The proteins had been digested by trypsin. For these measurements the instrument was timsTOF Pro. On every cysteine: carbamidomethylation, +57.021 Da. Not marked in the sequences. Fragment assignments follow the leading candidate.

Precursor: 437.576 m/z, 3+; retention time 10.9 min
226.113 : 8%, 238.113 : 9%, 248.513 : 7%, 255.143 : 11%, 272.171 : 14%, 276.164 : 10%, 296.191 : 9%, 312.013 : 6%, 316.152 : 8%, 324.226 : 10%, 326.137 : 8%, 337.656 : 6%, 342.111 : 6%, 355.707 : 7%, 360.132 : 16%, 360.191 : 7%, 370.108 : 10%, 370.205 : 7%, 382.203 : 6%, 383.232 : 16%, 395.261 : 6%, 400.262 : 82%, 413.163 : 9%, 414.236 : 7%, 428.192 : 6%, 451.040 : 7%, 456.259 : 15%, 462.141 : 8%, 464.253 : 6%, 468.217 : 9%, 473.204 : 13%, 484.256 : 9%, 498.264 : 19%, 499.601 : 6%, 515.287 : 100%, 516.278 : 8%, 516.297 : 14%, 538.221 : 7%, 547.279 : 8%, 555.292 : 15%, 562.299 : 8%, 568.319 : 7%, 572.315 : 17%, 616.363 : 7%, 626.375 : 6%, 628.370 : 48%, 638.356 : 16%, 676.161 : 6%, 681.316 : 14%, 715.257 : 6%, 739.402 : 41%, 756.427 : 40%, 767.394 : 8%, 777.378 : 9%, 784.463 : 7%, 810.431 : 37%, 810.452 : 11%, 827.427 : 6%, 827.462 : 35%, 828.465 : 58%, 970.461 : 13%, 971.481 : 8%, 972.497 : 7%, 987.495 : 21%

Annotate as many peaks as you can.
y2 (272.171); y3 (400.262); y4 (515.287); y5 (628.370); y6 (756.427); y7 (827.462); y7^2 (414.236); y8 (987.495); b3 (324.226); b4 (484.256); b5 (555.292); y2-17 (255.143); y3-17 (383.232); y4-17 (498.264); y6-17 (739.402); y6-17^2 (370.205); y7-17 (810.431); y8-17 (970.461); a4 (456.259); CAQ internal (360.132)

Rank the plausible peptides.
  PLLCAQIDKPR (99%)

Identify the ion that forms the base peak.
The identity of the m/z 515.287 peak is y4: the last 4 residues (DKPR), charge 1+.

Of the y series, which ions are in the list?
y2, y3, y4, y5, y6, y7 and y8.

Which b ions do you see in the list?
b3, b4 and b5.